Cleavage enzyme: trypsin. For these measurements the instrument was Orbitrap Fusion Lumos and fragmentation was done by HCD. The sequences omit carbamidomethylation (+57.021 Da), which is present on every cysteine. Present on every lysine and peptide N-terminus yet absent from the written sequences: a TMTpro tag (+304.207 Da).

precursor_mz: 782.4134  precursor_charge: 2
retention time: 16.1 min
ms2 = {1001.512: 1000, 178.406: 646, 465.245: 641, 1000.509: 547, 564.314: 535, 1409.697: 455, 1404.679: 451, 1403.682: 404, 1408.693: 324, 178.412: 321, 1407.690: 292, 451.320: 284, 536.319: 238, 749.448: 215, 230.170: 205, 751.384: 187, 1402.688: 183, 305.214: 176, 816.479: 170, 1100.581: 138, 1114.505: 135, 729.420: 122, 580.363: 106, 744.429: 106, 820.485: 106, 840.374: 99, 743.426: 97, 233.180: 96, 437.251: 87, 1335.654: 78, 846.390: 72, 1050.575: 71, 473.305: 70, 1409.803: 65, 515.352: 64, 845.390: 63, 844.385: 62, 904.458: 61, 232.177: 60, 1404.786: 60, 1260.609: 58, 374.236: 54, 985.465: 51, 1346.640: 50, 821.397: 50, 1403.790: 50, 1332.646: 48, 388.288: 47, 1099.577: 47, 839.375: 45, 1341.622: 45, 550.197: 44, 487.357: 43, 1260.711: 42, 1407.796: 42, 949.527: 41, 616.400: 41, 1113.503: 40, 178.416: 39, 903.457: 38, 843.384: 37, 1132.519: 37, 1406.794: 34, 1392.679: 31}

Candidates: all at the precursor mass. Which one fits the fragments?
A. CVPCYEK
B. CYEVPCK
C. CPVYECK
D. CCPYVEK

Answer: A

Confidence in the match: 0.99
Labelled peaks: 451.320 (y(1)), 580.363 (y(2)), 743.426 (y(3)), 903.457 (y(4)), 1000.509 (y(5)), 1099.577 (y(6)), 465.245 (b(1)), 564.314 (b(2)), 821.397 (b(4)), 1113.503 (b(6)), 437.251 (a(1)), 536.319 (a(2)), 550.197 (int. PCYE), 305.214 (cleaved tag)